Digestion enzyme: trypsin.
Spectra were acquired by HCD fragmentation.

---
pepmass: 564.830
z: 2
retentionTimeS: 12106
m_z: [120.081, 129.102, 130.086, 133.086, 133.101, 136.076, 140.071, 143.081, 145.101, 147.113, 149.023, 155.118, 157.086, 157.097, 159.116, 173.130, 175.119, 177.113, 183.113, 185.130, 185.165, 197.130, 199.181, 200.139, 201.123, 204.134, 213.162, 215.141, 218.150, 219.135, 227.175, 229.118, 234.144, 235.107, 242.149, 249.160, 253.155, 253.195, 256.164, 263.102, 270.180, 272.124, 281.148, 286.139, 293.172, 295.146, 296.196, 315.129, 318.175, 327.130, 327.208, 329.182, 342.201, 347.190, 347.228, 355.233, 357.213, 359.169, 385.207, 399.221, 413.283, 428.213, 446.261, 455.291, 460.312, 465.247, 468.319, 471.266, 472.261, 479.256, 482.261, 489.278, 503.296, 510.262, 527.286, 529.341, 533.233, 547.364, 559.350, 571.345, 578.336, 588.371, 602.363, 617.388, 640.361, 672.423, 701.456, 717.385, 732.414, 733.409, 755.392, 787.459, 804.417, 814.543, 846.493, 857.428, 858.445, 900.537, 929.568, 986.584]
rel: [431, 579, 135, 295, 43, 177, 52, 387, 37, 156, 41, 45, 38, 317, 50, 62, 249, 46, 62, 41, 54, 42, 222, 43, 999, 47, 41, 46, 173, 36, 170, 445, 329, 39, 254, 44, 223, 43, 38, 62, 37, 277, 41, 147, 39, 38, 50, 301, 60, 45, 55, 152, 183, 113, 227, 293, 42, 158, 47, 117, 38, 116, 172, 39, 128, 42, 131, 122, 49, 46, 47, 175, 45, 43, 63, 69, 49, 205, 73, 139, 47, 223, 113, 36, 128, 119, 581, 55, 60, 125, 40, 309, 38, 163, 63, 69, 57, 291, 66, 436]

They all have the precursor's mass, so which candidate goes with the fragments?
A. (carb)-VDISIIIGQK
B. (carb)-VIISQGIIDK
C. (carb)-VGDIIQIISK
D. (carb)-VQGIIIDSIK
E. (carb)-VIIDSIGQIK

Answer: C, (carb)-VGDIIQIISK.

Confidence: near certain, 99%
Explained peaks: 129.10 y1-H2O, 130.09 y1-NH3, 143.08 b1, 147.11 y1, 234.14 y2, 286.14 int GDI, 315.13 b3, 342.20 int DII, 347.23 y3, 355.23 int IIQ, 399.22 int GDII, 428.21 b4, 460.31 y4, 468.32 int IIQI, 571.35 y5-NH3, 588.37 y5, 701.46 y6, 814.54 y7, 929.57 y8, 986.58 y9